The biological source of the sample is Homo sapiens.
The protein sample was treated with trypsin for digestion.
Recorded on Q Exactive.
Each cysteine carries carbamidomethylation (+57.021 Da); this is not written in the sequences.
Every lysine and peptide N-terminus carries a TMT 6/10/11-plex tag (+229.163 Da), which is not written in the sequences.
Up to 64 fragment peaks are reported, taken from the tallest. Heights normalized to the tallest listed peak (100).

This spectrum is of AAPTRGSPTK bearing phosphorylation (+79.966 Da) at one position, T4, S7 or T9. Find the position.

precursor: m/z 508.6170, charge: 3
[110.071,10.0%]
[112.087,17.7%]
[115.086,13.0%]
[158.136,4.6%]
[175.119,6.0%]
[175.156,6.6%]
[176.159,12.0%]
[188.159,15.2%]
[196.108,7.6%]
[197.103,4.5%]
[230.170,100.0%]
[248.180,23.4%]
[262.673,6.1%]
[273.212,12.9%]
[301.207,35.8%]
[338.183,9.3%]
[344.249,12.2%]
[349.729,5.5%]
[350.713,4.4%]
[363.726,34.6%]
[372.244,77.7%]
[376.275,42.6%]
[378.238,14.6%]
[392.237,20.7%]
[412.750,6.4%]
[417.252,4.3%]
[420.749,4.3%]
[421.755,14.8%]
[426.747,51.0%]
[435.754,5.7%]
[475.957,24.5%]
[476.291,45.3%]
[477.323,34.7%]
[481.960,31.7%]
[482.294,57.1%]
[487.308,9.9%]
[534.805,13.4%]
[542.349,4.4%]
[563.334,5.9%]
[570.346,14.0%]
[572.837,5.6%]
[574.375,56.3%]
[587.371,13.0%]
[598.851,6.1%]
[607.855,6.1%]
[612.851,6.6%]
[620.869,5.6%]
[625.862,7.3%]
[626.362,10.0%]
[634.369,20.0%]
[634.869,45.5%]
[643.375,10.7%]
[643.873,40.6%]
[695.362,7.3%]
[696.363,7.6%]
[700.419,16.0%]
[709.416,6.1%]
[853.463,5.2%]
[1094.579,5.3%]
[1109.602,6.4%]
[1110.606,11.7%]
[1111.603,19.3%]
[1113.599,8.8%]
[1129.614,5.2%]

Modification site S7, peptide AAPTRGS(ph)PTK. The ions y2 at 477.323 and y3 at 574.375 fit S7 and not T9. For b5²⁺ at 363.726, b6²⁺ at 392.237 and b4 at 570.346, S7 gives a match and placement on T4 gives none.

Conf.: high
Peak labels: 112.09 imm. R-NH3; 230.17 cleaved tag; 273.21 a1; 301.21 b1; 344.25 a2; 350.71 y5-H3PO4²⁺; 363.73 b5²⁺; 372.24 b2; 376.28 y1; 392.24 b6²⁺; 426.75 b7-H3PO4²⁺; 475.96 prec-H3PO4³⁺; 477.32 y2; 542.35 a4; 563.33 y9-H3PO4²⁺; 570.35 b4; 574.38 y3; 700.42 y5-H3PO4; 709.42 b5-NH3